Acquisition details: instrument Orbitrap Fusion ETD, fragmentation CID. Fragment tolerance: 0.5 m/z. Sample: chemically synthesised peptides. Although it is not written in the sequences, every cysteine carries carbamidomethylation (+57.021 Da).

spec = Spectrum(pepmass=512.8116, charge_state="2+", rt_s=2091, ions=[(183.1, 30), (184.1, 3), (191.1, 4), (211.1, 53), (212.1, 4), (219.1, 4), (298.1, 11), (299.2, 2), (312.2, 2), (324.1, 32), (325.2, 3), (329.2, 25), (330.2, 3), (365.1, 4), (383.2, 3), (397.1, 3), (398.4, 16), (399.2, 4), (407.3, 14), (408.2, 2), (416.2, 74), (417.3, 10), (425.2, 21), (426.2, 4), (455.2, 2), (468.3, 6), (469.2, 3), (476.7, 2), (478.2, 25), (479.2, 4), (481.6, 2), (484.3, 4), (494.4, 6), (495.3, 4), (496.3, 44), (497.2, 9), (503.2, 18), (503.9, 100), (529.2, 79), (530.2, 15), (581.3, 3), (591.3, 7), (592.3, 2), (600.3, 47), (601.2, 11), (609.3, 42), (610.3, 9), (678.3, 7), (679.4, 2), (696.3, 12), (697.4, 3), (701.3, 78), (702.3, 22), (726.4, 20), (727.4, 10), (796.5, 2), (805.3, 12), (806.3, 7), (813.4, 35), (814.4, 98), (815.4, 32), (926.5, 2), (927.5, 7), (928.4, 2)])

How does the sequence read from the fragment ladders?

Precursor m/z = 512.8116, charge = 2+, neutral mass = 1023.609 Da.

y series from the C-terminal end, starting value H2O + H+ (19.018):
y? 329.2: +310.2 = maybe F + Y, or M(+15.99) + Y; order not shown
y? 416.2: +87.0 = S
y? 529.2: +113.0 = L/I
y? 600.3: +71.1 = A
y? 701.3: +101.0 = T
y? 814.4: +113.1 = L/I
y? 927.5: +113.1 = L/I
From the last y ion up to MH+: 97.1 = P

The b ions, taken from the N-terminus, build up from a proton (1.007):
b2 211.1: +210.1 = maybe L/I + P; order not shown
b3 324.1: +113.0 = L/I
b4 425.2: +101.1 = T
b5 496.3: +71.1 = A
b6 609.3: +113.0 = L/I
b7 696.3: +87.0 = S
The whole peptide (MH+ - H2O) lies 310.3 above the last b ion, matching maybe F + Y, or M(+15.99) + Y; order not shown

These steps get as far as PLLTALS[310.2], leaving the gaps open. Mass does not tell L from I, so L stands for either.

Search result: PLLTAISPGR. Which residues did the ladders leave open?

310.2 = PGR (calculated 310.175)
Peptide mass: 1023.608 Da (calculated).

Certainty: near certain
Assignments: 503.9 parent-H2O(2+) | 814.4 y8 | 529.2 y5 | 701.3 y7 | 416.2 y4 | 211.1 b2 | 600.3 y6 | 496.3 b5 | 609.3 b6 | 324.1 b3 | 815.4 y8 13C | 183.1 a2 | 478.2 b5-H2O | 329.2 y3 | 702.3 y7 13C | 425.2 b4 | 530.2 y5 13C | 407.3 b4-H2O | 696.3 b7 | 601.2 y6 13C | 417.3 y4 13C | 610.3 b6 13C | 497.2 b5 13C | 678.3 b7-H2O | 927.5 y9 | 591.3 b6-H2O | 468.3 a5 | 479.2 b5-H2O 13C | 426.2 b4 13C | 697.4 b7 13C | 581.3 a6 | 397.1 a4 | 796.5 y8-H2O | 928.4 y9 13C | 679.4 b7-H2O 13C